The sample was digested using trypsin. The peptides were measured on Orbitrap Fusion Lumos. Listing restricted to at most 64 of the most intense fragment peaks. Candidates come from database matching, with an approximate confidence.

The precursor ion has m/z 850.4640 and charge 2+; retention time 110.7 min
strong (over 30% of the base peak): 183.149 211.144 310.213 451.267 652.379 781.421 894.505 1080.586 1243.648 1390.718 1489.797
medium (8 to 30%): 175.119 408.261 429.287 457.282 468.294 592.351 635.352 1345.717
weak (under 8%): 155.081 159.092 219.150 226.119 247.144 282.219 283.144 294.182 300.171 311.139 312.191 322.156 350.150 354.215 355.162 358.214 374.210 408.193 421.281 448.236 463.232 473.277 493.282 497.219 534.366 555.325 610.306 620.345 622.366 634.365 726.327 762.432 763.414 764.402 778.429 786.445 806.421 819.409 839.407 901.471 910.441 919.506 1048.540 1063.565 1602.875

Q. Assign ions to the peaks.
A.
y_1 175.12
y_4 468.29
y_5 555.33
y_6 652.38
y_7 781.42
y_8 894.51
y_9 1080.59
y_10 1243.65
y_11 1390.72
y_12 1489.80
y_13 1602.88
b_2 211.14
b_3 310.21
b_4 457.28
b_5 620.35
b_6 806.42
b_7 919.51
y_3-NH3 354.22
y_4-NH3 451.27
y_6-H2O 634.37
y_6-NH3 635.35
y_7-H2O 763.41
y_7-NH3 764.40
y_9-NH3 1063.57
a_2 183.15
a_3 282.22
a_4 429.29
a_5 592.35
a_6 778.43
internal-VF-CO 219.15
internal-VF 247.14
internal-FY-CO 283.14
internal-PPV 294.18
internal-WL 300.17
internal-FY 311.14
internal-YW-CO 322.16
internal-YW 350.15
internal-YWL 463.23
internal-FYW 497.22
internal-FYWL 610.31
immonium W 159.09

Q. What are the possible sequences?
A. PLVFYWLEPSPPVR (0.99)

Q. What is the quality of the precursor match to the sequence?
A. Against the calculated m/z of 850.4640, the error is 0.0 ppm.